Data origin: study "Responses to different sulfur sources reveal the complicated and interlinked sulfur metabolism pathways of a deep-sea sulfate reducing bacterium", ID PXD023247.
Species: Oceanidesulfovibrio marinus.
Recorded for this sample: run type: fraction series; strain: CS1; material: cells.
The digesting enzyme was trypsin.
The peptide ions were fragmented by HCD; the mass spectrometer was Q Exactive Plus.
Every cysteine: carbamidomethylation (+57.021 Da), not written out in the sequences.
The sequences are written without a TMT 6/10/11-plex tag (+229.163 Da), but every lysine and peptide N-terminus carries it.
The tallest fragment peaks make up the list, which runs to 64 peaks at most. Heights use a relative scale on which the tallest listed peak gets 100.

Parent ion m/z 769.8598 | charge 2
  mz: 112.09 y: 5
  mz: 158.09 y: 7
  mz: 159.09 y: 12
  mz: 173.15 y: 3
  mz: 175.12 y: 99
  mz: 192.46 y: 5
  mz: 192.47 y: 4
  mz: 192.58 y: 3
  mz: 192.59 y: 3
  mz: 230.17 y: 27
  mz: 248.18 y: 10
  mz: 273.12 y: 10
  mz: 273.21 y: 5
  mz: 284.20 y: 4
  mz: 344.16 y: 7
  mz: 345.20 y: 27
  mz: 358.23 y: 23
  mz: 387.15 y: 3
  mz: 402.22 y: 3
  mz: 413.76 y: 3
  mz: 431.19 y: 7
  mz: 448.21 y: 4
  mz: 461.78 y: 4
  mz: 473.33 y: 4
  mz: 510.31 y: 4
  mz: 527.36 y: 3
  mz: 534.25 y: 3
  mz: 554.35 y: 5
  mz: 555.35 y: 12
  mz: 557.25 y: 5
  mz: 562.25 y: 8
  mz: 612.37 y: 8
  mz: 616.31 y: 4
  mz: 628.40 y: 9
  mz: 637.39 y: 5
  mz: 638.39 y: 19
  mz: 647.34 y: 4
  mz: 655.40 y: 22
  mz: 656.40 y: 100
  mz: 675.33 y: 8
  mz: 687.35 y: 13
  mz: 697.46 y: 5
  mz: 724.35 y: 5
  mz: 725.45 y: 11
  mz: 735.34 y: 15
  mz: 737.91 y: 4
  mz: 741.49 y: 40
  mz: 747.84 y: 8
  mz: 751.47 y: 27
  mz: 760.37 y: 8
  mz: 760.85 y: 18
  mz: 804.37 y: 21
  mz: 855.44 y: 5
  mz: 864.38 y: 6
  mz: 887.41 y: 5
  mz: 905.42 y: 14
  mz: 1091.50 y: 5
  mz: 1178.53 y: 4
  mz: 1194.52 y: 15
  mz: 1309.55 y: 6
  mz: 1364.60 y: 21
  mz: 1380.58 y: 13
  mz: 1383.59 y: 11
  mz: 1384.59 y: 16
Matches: {"DGCLETWSADR": "99%"}
Theoretical neutral mass: 1537.7034 Da
Precursor mass error: +1.1 ppm
Bond coverage: 9 of 10
Stretches of unproven order: A9-D10
Ion assignments: 112.09 = imm(R-NH3); 158.09 = y1-NH3+; 159.09 = imm(W); 175.12 = y1+; 230.17 = intact tag; 273.12 = y2-NH3+; 344.16 = y3-NH3+; 345.20 = b1+; 402.22 = b2+; 431.19 = y4-NH3+; 448.21 = y4+; 534.25 = a3+; 562.25 = b3+; 647.34 = a4+; 675.33 = b4+; 735.34 = y6+; 760.85 = prec-H2O++; 804.37 = b5+; 864.38 = y7+; 887.41 = b6-H2O+; 905.42 = b6+; 1091.50 = b7+; 1178.53 = b8+; 1194.52 = y10+; 1364.60 = b10+